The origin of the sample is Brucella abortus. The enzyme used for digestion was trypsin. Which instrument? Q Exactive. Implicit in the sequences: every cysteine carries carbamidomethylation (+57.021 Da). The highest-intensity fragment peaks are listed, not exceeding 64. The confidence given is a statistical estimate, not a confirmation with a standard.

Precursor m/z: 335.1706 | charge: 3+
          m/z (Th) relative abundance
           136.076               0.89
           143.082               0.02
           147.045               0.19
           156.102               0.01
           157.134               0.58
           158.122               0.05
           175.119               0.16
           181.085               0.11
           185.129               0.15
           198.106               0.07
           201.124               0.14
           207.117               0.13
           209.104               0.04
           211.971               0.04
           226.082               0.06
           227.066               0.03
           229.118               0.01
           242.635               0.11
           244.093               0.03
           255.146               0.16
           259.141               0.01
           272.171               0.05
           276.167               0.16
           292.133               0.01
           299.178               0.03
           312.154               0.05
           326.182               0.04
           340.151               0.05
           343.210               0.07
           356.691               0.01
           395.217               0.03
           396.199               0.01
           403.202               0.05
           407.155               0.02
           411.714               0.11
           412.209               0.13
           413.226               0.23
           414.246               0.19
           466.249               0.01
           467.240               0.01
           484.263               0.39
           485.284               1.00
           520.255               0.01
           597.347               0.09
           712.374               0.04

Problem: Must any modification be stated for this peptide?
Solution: No, nothing to report.

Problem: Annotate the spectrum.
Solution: 175.12 y1; 276.17 y2; 413.23 y3; 207.12 y3 2+; 484.26 y4; 242.64 y4 2+; 597.35 y5; 299.18 y5 2+; 712.37 y6; 356.69 y6 2+; 292.13 b2; 407.16 b3; 259.14 y2-NH3; 395.22 y3-H2O; 396.20 y3-NH3; 466.25 y4-H2O; 467.24 y4-NH3; 411.71 y7-H2O 2+; 412.21 y7-NH3 2+; 157.13 internal-IA-CO; 185.13 internal-IA; 201.12 internal-DI-CO; 209.10 internal-AH; 229.12 internal-DI; 244.09 internal-QD; 136.08 Y immonium

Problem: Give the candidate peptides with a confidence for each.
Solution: {"YQDIAHTR": 0.99}

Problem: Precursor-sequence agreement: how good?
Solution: Against the calculated m/z of 335.1700, the error is +1.7 ppm.

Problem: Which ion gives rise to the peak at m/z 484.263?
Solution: For m/z 484.263, the assignment is y4: the last 4 residues (AHTR), charge 1+.

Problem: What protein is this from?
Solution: Dehydratase, IlvD/Edd family (BruAb2_0293, Q579F7), residues 587 to 594.